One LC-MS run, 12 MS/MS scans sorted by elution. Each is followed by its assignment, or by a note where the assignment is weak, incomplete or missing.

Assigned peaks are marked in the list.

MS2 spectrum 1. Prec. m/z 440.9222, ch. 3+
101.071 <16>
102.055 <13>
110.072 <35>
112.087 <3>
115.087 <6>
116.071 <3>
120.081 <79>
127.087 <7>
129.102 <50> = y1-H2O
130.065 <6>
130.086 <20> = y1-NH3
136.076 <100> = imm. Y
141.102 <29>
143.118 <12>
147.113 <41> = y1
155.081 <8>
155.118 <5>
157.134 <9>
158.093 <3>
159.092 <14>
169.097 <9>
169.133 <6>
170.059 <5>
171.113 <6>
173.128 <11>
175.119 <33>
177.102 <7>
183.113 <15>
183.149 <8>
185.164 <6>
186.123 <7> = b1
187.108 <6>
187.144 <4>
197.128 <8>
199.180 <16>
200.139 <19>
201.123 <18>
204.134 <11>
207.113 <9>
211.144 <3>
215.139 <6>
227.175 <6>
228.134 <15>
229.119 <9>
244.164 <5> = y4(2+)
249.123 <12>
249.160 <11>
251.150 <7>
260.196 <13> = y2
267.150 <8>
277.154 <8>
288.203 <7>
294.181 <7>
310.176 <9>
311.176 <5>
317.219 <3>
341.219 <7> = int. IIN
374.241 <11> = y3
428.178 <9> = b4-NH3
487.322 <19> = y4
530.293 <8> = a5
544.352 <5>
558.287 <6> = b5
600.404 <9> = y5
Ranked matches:
1) [Carbamidomethyl]-KSDGIYIINLK, 0.70
2) K[Carbamidomethyl]SDGIYIINLK, 0.05
Positional isomers that this scan does not fully resolve.
Observed mass: 1319.745 Da

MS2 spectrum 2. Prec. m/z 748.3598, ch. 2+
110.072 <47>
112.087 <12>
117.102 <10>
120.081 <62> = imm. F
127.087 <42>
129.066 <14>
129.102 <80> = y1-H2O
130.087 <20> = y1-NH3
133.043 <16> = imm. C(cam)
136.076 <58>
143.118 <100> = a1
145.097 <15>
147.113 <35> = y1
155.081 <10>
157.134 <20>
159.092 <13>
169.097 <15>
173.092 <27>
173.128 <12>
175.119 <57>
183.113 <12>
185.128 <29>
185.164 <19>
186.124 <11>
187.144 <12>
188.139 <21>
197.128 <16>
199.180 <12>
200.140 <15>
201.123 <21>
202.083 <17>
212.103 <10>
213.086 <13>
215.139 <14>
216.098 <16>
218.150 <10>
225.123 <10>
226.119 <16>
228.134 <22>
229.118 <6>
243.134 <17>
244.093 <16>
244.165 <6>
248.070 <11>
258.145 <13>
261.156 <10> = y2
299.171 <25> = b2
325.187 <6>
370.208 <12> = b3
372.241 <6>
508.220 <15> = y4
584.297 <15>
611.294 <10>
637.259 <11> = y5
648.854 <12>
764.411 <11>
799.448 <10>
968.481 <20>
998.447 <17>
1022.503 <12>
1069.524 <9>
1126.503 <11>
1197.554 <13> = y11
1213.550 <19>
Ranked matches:
1) [Carbamidomethyl]-LQAFSAAIESC[Carbamidomethyl]NK, 0.75
Observed mass: 1494.705 Da

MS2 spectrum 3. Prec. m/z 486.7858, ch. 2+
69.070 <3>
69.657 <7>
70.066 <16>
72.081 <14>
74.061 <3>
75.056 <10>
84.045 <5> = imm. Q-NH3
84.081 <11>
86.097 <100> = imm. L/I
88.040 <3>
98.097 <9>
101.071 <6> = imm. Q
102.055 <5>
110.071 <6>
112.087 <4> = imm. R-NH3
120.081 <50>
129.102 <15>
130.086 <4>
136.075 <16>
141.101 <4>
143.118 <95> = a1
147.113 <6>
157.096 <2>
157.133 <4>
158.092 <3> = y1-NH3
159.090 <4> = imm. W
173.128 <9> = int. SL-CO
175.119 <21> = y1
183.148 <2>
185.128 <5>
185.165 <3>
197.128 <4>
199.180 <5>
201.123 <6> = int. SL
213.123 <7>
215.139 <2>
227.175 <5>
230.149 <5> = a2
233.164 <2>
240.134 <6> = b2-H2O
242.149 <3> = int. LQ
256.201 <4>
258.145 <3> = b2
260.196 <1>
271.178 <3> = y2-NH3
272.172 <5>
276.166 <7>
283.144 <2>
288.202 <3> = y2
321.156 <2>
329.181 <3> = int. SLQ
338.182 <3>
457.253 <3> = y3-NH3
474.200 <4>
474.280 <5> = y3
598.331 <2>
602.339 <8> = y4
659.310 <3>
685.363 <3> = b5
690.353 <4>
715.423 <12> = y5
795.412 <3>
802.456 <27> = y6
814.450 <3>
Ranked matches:
1) [Carbamidomethyl]-ISLQWLR, 0.90
Formula: C45H73N13O11 | Calculated monoisotopic mass: 971.5553 Da | Taxon: Homo sapiens | Observed mass: 971.557 Da

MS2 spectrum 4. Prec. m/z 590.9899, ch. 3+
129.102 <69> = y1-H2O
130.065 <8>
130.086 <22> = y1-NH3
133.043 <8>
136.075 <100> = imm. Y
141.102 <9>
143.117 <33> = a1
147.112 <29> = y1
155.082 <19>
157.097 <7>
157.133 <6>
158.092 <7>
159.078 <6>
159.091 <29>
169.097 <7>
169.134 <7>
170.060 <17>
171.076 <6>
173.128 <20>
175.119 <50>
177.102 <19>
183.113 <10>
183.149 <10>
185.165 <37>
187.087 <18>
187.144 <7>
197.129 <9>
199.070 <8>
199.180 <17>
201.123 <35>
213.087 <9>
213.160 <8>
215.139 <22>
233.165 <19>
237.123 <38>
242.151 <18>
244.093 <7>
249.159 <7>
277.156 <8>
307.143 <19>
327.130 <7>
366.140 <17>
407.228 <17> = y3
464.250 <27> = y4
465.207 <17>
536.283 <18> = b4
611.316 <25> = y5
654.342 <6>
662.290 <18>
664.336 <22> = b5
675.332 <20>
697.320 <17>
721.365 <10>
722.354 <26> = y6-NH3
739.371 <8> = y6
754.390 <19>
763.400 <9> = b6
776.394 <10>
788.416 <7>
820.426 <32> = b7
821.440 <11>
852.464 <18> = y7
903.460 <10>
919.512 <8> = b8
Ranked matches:
1) [Carbamidomethyl]-LLHDQVGVIQFGPYK, 0.55
2) LLH[Carbamidomethyl]DQVGVIQFGPYK, 0.20
Positional isomers that this scan does not fully resolve.
Observed mass: 1769.948 Da

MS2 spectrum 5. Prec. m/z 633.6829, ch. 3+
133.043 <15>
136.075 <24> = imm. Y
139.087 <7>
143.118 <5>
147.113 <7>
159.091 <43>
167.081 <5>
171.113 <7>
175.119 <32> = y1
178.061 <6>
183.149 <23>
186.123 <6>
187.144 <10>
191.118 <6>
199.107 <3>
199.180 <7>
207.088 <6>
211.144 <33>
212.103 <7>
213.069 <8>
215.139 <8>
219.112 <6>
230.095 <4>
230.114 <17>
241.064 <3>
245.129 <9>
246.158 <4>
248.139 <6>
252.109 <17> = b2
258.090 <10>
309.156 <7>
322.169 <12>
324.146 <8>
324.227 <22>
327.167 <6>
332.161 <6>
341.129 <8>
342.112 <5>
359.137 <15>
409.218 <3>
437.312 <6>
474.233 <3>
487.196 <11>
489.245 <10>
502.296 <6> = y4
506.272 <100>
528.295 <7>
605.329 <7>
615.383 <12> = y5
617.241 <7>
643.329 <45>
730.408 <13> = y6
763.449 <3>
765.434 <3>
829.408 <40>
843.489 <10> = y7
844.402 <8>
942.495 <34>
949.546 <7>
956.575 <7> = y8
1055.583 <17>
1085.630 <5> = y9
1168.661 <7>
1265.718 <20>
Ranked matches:
1) [Carbamidomethyl]-GHYTIGKEIIDLVLDR, 0.40
2) GH[Carbamidomethyl]YTIGKEIIDLVLDR, 0.30
Positional isomers that this scan does not fully resolve.
Observed mass: 1898.027 Da

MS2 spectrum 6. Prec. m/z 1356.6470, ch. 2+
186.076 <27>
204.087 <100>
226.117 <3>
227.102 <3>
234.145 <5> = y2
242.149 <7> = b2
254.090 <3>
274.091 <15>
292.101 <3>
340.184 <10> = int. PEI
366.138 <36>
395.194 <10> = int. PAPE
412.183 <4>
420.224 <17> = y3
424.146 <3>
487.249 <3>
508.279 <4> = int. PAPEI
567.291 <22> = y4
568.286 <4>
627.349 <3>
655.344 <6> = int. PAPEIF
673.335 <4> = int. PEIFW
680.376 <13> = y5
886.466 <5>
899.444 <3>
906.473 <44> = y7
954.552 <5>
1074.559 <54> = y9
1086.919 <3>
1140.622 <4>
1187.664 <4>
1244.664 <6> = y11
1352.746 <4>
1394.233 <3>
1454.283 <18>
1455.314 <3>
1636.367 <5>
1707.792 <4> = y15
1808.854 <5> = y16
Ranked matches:
1) LQEGGSVTMTC[Carbamidomethyl]SSEGLPAPEIFWSK via the M+1 peak, 0.90
Formula: C118H183N29O40S2 | Calculated monoisotopic mass: 2710.2619 Da | Taxon: Homo sapiens | Observed mass: 2711.279 Da (M+1 peak)

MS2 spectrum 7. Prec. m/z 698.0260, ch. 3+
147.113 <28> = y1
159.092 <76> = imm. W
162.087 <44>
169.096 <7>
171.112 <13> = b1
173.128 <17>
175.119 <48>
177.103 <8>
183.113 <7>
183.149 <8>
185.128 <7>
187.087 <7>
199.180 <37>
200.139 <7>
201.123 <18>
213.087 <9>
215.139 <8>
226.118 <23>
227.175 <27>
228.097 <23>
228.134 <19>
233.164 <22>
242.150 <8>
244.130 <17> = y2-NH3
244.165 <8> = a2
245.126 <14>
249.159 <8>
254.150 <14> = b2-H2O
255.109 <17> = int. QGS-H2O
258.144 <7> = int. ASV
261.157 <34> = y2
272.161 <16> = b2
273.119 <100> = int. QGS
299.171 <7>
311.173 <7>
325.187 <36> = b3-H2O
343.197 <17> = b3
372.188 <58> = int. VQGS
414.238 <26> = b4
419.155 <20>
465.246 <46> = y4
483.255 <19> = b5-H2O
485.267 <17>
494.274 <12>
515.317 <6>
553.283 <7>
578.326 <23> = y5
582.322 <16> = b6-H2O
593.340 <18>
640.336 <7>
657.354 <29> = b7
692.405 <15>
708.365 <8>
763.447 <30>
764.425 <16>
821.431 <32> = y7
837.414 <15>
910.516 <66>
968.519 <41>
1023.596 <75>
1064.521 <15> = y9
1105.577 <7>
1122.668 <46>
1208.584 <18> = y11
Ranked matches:
1) [Carbamidomethyl]-LTAASVGVQGSGWGWLGFNK, 0.90
Formula: C96H142N26O27 | Calculated monoisotopic mass: 2091.0538 Da | Taxon: Homo sapiens | Observed mass: 2091.056 Da

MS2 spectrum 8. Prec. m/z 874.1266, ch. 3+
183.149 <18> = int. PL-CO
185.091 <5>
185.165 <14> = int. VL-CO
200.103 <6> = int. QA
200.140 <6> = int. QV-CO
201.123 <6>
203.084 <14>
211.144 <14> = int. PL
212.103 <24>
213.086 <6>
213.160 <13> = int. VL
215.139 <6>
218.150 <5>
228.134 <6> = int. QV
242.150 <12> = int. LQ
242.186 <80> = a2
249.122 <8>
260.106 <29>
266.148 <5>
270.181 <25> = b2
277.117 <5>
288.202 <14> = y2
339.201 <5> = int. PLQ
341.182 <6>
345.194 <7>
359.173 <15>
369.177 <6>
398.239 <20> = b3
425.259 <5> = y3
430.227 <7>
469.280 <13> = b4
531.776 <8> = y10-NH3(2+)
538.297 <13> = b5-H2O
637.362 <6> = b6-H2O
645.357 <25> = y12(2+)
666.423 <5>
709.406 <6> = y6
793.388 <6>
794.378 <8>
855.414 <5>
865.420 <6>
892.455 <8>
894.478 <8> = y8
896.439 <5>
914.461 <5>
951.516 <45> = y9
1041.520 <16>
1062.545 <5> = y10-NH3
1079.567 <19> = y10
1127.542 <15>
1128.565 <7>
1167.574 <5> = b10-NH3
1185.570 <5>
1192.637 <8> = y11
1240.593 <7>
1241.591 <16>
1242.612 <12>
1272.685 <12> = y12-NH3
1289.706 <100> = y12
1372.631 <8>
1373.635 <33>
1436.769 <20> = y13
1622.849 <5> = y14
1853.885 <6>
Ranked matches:
1) [Carbamidomethyl]-VLQASVLDDWFPLQGGQGQVHLR, 0.70
Observed mass: 2619.358 Da

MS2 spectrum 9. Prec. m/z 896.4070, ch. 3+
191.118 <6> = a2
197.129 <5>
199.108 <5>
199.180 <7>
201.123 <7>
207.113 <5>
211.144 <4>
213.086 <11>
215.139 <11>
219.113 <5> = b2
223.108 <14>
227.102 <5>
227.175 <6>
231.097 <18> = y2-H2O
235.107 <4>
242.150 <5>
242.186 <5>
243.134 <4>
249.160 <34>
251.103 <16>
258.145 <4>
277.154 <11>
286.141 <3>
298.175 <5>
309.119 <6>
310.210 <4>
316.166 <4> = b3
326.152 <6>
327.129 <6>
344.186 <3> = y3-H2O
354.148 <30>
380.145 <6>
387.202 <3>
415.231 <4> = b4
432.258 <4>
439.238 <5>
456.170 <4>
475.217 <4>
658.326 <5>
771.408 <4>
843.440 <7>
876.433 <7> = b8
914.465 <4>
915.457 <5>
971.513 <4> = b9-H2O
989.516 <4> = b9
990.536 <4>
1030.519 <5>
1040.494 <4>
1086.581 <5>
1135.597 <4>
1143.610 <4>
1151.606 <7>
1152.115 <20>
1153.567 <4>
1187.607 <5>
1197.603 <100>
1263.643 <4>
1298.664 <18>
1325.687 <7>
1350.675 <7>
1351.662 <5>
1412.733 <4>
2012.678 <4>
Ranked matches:
1) AFPVTSC[Carbamidomethyl]LIC[Carbamidomethyl]VVDTC[Carbamidomethyl]GANEETLET via the M+1 peak, 0.55
Observed mass: 2686.199 Da (M+1 peak)

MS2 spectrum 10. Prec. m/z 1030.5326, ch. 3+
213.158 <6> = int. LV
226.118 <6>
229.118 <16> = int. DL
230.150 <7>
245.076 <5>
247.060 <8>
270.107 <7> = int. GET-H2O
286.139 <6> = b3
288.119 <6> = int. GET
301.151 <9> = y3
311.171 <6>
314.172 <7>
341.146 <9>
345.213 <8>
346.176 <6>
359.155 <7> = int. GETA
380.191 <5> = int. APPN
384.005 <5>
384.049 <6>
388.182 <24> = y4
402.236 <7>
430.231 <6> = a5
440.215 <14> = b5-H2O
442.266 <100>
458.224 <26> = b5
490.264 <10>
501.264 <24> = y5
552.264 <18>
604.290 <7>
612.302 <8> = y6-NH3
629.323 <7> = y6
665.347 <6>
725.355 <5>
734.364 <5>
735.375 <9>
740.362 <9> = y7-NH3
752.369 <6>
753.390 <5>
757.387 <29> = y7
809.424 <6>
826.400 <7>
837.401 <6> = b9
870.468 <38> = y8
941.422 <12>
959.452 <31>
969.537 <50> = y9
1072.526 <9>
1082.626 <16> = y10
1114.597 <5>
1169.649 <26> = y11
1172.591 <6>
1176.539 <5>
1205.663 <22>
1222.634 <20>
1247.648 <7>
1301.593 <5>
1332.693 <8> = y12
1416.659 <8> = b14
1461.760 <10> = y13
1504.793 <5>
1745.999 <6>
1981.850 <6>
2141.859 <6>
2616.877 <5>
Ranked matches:
1) VGETAPPNAYTVTDLVEYSIVIQQLSN[Ammonia-loss]GK, 0.70
Observed mass: 3088.576 Da

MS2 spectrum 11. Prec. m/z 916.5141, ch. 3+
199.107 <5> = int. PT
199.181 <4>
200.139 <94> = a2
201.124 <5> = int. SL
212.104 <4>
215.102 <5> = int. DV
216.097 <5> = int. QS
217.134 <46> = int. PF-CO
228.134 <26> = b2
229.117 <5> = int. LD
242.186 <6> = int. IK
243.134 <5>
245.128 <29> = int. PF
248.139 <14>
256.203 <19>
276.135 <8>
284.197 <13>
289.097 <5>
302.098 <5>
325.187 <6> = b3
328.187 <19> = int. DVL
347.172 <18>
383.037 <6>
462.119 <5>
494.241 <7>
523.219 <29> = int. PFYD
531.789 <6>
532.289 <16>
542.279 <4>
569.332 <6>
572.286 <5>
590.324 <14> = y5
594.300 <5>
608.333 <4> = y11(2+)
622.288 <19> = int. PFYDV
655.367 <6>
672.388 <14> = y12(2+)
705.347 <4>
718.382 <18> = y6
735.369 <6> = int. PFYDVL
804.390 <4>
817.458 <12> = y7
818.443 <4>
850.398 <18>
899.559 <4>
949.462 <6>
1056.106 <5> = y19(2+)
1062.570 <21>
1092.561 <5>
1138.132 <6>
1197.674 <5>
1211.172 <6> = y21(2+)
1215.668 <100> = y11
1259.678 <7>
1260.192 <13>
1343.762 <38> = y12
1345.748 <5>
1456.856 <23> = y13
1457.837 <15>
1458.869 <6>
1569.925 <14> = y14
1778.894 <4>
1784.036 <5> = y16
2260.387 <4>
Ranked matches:
1) NLPFYDVLDVLIKPTSLVQSSIQR via the M+2 peak, 0.90
Formula: C126H205N31O37 | Calculated monoisotopic mass: 2744.5113 Da | Observed mass: 2746.520 Da (M+2 peak)

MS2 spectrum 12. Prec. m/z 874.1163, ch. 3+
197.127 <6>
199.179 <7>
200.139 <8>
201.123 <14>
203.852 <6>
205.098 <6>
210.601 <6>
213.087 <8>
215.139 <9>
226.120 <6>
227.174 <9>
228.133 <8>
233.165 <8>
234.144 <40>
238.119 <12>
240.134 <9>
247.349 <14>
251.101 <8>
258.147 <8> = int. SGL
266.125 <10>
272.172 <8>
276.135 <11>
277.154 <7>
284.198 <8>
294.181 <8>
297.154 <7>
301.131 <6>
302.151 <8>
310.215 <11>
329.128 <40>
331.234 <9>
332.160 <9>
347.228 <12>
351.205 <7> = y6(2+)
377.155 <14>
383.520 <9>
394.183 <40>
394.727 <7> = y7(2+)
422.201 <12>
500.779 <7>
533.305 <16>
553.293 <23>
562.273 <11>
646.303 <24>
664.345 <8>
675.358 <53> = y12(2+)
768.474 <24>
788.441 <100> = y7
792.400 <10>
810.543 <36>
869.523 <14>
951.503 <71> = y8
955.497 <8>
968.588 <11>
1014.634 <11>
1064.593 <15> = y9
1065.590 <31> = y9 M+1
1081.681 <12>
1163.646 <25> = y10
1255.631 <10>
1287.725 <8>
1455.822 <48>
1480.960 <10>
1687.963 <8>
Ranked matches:
1) AEDHAAEFQRLADVLYSGLENIR via the M+3 peak, 0.55
Observed mass: 2619.327 Da (M+3 peak)

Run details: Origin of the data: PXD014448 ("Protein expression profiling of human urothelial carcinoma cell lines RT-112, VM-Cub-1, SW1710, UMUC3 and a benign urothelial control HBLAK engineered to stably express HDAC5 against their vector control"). This one is from Homo sapiens. The study examines how stable lentiviral overexpression of HDAC5 changes the proteome of four urothelial carcinoma cell lines (RT112, VM-Cub-1, SW1710, UM-UC-3), each compared with its vector-only control. A benign immortalized urothelial cell line (HBLAK) with vector only was included as a non-cancerous reference. Recorded for this sample: strain: SW1710; material: cultured cells; genotype: empty vector control; health: urothelial carcinoma; medium: DMEM GlutaMAX with 10% fetal calf serum. The sample was digested using trypsin. Instrument and fragmentation method: Q Exactive, HCD.